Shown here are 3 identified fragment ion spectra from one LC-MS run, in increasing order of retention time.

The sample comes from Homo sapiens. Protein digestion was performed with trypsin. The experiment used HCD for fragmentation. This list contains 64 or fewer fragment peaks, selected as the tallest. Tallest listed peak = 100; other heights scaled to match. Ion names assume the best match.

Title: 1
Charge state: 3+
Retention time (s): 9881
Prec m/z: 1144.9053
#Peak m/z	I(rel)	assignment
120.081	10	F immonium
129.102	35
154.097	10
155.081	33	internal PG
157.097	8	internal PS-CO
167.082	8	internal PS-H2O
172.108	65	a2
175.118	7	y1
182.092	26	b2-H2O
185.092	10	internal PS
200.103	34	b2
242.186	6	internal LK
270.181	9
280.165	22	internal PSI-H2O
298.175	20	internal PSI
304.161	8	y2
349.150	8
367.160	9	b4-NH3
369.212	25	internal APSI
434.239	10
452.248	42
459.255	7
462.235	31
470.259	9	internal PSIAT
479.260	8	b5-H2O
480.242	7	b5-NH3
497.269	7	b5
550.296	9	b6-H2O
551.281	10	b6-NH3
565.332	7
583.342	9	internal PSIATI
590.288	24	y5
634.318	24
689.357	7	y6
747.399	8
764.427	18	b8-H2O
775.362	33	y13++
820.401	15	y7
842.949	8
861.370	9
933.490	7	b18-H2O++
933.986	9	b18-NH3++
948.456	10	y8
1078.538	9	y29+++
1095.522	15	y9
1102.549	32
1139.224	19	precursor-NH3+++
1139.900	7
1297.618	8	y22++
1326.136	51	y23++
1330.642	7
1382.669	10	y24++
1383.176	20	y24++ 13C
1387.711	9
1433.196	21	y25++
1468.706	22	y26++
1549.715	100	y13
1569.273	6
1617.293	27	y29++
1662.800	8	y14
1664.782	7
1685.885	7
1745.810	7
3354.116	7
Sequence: QAPSIATIGSTC(cam)DLNLKIPGNWFQMVSAQER - firm, 99%
Elemental formula: C149H238N42O47S2
Cleavages seen: 15 of 30
Order not fixed by the main ion series: Q1-A2, P3-I5, S10-K17, P19-W22, S27-Q29

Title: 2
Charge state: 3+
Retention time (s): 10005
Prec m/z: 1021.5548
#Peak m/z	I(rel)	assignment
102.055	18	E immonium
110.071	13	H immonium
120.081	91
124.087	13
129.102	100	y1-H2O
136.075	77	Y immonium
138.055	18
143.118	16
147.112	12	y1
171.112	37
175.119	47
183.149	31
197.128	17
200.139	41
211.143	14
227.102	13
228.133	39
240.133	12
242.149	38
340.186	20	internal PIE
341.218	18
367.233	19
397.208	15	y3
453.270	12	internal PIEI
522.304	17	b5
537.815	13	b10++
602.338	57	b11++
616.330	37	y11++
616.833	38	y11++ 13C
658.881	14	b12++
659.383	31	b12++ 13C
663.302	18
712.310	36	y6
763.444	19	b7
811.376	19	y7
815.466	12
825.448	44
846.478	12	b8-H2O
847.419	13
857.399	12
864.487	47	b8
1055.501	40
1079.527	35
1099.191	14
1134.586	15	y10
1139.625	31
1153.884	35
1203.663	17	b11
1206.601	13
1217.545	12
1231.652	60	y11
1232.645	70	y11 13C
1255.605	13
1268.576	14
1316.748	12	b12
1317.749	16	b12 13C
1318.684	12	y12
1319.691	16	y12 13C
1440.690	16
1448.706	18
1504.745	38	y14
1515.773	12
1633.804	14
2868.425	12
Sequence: ALSHILQTPIEIIQADSPPIIVGEEYSK picked at isotope +1 - good, 85%
Elemental formula: C139H225N33O44
Cleavages seen: 14 of 27
Order not fixed by the main ion series: A1-I5, L6-Q7, P9-I10, I13-Q14, A15-D16, P19-I21, G23-E25, Y26-S27

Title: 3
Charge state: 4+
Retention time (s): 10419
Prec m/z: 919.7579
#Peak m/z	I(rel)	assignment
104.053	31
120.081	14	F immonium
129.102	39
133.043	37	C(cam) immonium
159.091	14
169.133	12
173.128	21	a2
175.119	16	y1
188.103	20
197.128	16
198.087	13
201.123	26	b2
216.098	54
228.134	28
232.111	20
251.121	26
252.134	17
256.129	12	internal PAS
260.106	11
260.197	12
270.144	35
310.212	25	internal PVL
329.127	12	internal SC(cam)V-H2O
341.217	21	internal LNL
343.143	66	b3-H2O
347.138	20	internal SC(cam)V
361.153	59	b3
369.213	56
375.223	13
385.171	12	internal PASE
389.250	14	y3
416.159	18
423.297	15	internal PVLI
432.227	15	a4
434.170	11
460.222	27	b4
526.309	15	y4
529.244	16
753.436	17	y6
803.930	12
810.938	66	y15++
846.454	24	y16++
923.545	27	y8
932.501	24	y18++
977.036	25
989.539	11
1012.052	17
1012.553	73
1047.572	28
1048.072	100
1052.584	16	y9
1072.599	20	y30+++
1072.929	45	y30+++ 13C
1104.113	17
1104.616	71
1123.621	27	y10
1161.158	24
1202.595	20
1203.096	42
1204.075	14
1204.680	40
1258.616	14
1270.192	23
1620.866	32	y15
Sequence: LSC(cam)VPVLIFANKQDLLTAAPASEIAEGLNLHTIR picked at isotope +1 - good, 90%
Elemental formula: C164H272N44O49S
Cleavages seen: 13 of 33
Order not fixed by the main ion series: L1-S2, P5-L16, T17-A18, P20-I24, G27-L28, N29-L30, T32-I33